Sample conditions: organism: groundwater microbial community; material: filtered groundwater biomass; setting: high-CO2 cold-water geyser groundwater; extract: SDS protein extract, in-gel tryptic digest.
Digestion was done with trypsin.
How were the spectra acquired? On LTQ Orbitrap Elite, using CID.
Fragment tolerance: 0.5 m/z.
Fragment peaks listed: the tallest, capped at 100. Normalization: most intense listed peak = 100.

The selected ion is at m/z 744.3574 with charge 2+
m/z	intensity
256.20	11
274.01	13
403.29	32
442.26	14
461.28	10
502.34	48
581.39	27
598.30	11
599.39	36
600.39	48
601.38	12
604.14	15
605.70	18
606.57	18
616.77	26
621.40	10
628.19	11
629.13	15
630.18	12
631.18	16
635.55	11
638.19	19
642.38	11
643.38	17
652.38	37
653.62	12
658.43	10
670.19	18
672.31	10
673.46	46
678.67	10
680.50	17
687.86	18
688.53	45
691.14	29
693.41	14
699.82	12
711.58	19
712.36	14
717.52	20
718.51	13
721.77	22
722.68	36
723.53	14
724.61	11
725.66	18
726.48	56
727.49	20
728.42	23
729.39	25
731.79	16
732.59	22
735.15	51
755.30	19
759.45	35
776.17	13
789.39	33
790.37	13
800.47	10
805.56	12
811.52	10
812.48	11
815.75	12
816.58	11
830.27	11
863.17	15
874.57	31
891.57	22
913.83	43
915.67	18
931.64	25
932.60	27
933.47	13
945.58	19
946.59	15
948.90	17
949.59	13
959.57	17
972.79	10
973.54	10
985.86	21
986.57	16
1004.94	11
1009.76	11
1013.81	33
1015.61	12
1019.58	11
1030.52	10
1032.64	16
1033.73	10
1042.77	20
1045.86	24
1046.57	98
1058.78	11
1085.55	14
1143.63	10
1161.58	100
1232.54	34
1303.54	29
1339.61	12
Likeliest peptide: IAAADN(+0.98)GDAWVEVR
Confidence in the match: 98%
PTMs: deamidation on N6
Calculated mass: 1486.7052 Da
Error: -3.3 ppm
Observed mass: 1486.700 Da
Fragment annotation: {"y3": 403.29, "y4": 502.34, "y5": 688.53, "y6": 759.45, "y7": 874.57, "y8": 931.64, "y9": 1046.57, "y10": 1161.58, "y10^2": 581.39, "y11": 1232.54, "y12": 1303.54, "y12^2": 652.38, "y13^2": 687.86, "b3": 256.20, "b5": 442.26, "b8": 729.39, "b9": 800.47, "b10": 986.57, "b11": 1085.55, "prec-H2O^2": 735.15}